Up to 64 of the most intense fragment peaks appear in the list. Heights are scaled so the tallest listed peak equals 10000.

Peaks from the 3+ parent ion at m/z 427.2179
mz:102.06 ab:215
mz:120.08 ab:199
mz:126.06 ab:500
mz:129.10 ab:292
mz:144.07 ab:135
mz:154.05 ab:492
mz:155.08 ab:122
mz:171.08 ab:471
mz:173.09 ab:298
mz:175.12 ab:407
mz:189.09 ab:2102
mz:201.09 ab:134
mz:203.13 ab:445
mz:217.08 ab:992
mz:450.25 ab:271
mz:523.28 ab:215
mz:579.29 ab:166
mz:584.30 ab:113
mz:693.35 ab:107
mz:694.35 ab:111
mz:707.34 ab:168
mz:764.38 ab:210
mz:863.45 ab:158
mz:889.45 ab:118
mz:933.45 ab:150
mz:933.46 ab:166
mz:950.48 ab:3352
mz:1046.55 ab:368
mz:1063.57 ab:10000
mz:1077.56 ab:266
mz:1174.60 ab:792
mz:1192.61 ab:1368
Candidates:
1) SEISRQEFQR - near certain
PTMs: none
Theoretical neutral mass: 1278.6317 Da
Error: +0.2 ppm
Matched intensity: 84%
From protein: Xaa-Pro aminopeptidase (pepP, P15034)
Location: 2-11
Organism: Escherichia coli
Neutral mass: 1278.632 Da
Order not shown by the fragments: F8-Q9
Assigned peaks: 175.12: y1, 450.25: y3, 579.29: y4, 707.34: y5, 863.45: y6, 950.48: y7, 1063.57: y8, 1192.61: y9, 217.08: b2, 933.46: y7-NH3, 1046.55: y8-NH3, 523.28: y8-H2O 2+, 1174.60: y9-H2O, 189.09: a2, 102.06: imm E, 120.08: imm F

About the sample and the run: The sample was sourced from Escherichia coli. Conditions of this sample: strain: chi1488 (minicell-producing); material: minicells (cell poles); extract: anti-GFP pull-down of MS2-GFP-bound RNA, on-bead tryptic digest. Protease for the digest: trypsin. The instrument was Q Exactive Plus. Charge deconvolution was applied to those fragments whose charge was readable.